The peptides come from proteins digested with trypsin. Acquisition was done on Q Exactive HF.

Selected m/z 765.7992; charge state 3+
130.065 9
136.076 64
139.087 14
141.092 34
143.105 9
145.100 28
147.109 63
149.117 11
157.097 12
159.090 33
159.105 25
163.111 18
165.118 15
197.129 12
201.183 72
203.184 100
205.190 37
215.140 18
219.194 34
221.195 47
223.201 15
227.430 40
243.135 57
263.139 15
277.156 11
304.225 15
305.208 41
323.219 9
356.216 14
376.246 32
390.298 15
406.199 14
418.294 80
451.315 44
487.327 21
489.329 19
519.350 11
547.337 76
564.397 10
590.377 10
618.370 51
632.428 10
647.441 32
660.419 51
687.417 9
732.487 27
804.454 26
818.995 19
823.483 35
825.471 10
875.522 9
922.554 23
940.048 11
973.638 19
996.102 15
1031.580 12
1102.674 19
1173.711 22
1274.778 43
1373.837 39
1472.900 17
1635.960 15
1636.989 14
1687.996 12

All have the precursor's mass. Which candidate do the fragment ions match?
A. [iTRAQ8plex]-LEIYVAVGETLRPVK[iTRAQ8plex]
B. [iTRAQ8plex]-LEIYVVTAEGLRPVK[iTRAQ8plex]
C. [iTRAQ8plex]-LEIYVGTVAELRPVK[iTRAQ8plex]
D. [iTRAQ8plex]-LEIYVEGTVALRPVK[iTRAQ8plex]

The answer is B, [iTRAQ8plex]-LEIYVVTAEGLRPVK[iTRAQ8plex].

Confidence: secure
Explained peaks: 451.315 -> y1, 647.441 -> y3, 973.638 -> y6, 487.327 -> y6 2+, 1102.674 -> y7, 1173.711 -> y8, 1274.778 -> y9, 1373.837 -> y10, 687.417 -> y10 2+, 1472.900 -> y11, 1635.960 -> y12, 418.294 -> b1, 547.337 -> b2, 660.419 -> b3, 823.483 -> b4, 922.554 -> b5, 390.298 -> a1, 519.350 -> a2, 632.428 -> a3, 136.076 -> Imm-Y, 305.208 -> cleaved tag